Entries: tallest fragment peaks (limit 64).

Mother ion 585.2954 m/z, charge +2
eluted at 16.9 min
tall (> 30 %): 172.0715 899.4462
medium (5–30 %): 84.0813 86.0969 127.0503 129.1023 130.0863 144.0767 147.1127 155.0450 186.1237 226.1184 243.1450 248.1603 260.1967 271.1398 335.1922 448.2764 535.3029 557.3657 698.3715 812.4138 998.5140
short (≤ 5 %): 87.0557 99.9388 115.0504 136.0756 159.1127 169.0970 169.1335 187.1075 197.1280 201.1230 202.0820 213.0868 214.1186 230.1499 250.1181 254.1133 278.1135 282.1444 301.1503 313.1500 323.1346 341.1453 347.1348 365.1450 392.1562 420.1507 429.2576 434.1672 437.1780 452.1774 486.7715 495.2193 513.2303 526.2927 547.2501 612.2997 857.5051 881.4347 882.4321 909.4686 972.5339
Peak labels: b2 172.0715, y8 899.4462, y5 535.3029, y3 335.1922, b2-NH3 155.0450, y1 147.1127, y7 812.4138, y6 698.3715, y1-H2O 129.1023, immonium L/I 86.0969, b3 271.1398, immonium K-NH3 84.0813, y2 248.1603, y4 448.2764, y1-NH3 130.0863, a3 243.1450, y9 998.5140, int NV-CO 186.1237, a2 144.0767, int SN 202.0820, b4-NH3 341.1453, int VS 187.1075, immonium Y 136.0756, int SNY 365.1450, b3-NH3 254.1133, immonium N 87.0557, int SNYS 452.1774, int VS-CO 159.1127, int NY 278.1135, int SNY-H2O 347.1348, y8-H2O 13C 882.4321, int VS-H2O 169.0970, y8-H2O 881.4347, int NY-CO 250.1181, y2-H2O 230.1499, int SI 201.1230, int NV 214.1186, int NVS 301.1503
Possible peptides:
- GNVSNYSISTK [very high]
PTMs: none
Chemical formula: C49H80N14O19
Matched intensity: 78%
Specificity: one end was not made by the enzyme

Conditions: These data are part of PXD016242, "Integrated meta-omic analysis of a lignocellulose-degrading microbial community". Experimental condition: organism: SEM1b microbial consortium (Ruminiclostridium thermocellum, Coprothermobacter proteolyticus, Methanothermobacter thermautotrophicus and others); material: cells from culture; medium: spruce cellulose medium; time: 23 h. Proteins were cut into peptides with trypsin. The mass spectrometer used was Q Exactive, with HCD as the fragmentation method.